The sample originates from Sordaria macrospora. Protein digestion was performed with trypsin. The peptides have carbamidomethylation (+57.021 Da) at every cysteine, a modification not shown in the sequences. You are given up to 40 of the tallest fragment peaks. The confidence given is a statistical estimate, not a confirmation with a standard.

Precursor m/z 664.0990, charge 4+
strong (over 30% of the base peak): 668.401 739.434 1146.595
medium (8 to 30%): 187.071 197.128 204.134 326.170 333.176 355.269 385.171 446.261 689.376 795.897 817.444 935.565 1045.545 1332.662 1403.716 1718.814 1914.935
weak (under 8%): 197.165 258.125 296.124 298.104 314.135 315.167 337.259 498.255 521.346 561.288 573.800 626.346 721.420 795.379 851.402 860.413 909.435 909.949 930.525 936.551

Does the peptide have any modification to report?
None to report.

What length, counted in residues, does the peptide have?
24 amino acid residues.

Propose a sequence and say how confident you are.
KLLPSEAPVEGEAWTDIQKDIEGK (confident)

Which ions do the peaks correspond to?
204.134: y(2) | 333.176: y(3) | 446.261: y(4) | 561.288: y(5) | 689.376: y(6) | 817.444: y(7) | 930.525: y(8) | 1045.545: y(9) | 1146.595: y(10) | 573.800: y(10)^2 | 1332.662: y(11) | 1403.716: y(12) | 795.379: y(14)^2 | 1718.814: y(15) | 909.435: y(16)^2 | 1914.935: y(17) | 355.269: b(3) | 668.401: b(6) | 739.434: b(7) | 935.565: b(9) | 315.167: y(3)-18 | 851.402: y(15)-17^2 | 337.259: b(3)-18 | 521.346: b(5)-18 | 721.420: b(7)-18 | 795.897: b(15)-18^2 | 909.949: b(17)-18^2 | 187.071: internal EG | 197.128: internal PV | 258.125: internal AW | 296.124: internal PSE-18 | 314.135: internal PSE | 326.170: internal PVE | 385.171: internal PSEA

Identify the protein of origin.
Aromatic-L-amino-acid decarboxylase (SMACR_00940, A0A8S8ZWU6), residues 40 to 63.

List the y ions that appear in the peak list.
y2, y3, y4, y5, y6, y7, y8, y9, y10, y11, y12, y14, y15, y16 and y17.

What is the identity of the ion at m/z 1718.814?
m/z 1718.814 is labelled y(15), which refers to the last 15 residues (EGEAWTDIQKDIEGK), charge 1+.